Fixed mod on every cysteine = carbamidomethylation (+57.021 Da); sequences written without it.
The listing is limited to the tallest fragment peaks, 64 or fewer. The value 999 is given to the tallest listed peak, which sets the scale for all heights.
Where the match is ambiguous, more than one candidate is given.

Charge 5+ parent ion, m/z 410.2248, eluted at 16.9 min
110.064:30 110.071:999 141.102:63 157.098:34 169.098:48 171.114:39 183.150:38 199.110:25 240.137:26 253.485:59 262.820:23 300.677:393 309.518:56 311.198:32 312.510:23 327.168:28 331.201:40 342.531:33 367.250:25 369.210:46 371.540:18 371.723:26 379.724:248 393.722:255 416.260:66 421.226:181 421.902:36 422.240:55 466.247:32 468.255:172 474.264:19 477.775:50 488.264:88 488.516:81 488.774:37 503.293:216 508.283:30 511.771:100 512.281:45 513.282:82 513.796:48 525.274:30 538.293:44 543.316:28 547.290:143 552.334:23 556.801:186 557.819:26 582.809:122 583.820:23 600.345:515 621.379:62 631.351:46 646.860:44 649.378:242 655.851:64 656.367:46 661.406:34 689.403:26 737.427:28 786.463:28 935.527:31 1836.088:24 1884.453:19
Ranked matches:
#1 PIRPGQHPAASPTHPSAIRG, 99%
Mods: none
Calculated monoisotopic mass: 2046.0871 Da
Error: +0.2 ppm
Matched intensity: 72%
Cleavages seen: 11 of 19
From protein: Kinesin-1 heavy chain (KIF5B, P33176)
Location: 923-942
Species: Homo sapiens
Neutral mass: 2046.088 Da
Labelled peaks: 416.260: y4, 503.293: y5, 600.345: y6, 300.677: y6^2, 369.210: y7^2, 468.255: y9^2, 312.510: y9^3, 511.771: y10^2, 547.290: y11^2, 582.809: y12^2, 421.226: y13^3, 367.250: b3, 649.378: b6, 393.722: b7^2, 262.820: b7^3, 513.282: b10^2, 556.801: b11^2, 371.540: b11^3, 655.851: b13^2, 183.150: a2, 621.379: a6, 141.102: internal PA-28, 169.098: internal PA, 171.114: internal PT-28, 199.110: internal PT, 327.168: internal PAAS, 110.071: imm H

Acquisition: Taxon: Homo sapiens. Fragmentation was done with HCD.